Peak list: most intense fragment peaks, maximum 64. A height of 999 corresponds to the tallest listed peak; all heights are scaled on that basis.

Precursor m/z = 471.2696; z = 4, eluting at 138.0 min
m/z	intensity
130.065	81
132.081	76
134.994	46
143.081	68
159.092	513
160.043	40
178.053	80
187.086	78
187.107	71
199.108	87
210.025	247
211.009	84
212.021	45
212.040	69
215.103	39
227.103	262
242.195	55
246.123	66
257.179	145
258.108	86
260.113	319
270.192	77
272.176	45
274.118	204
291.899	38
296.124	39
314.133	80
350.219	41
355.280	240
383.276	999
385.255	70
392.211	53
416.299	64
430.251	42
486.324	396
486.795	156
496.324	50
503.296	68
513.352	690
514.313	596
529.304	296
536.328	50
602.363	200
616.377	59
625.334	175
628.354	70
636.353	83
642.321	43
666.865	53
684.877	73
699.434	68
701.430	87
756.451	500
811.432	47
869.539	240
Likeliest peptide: RILMPESWIGWPLRK
How sure: 99%
Other candidates: none
Elemental formula: C89H140N24O19S | Error: +2.4 ppm | Intensity explained: 65% | Bonds covered: 9 of 14
Identified fragments:
159.092	immonium W
199.108	int. PE-CO
227.103	int. PE
242.195	a2
246.123	int. SW-CO
257.179	y4++
270.192	b2
274.118	int. SW
296.124	int. PES-H2O
314.133	int. PES
350.219	y5++
355.280	a3
383.276	b3
416.299	y3
486.324	a4
496.324	y4-NH3
513.352	y4
514.313	b4
636.353	y10++
684.877	y11++
699.434	y5
756.451	y6
869.539	y7

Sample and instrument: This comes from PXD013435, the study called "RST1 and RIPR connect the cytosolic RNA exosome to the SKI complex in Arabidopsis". Source species: Arabidopsis thaliana. Sample details: strain: Col-0; material: flower buds. The protease here was trypsin. Analysis was carried out on Q Exactive.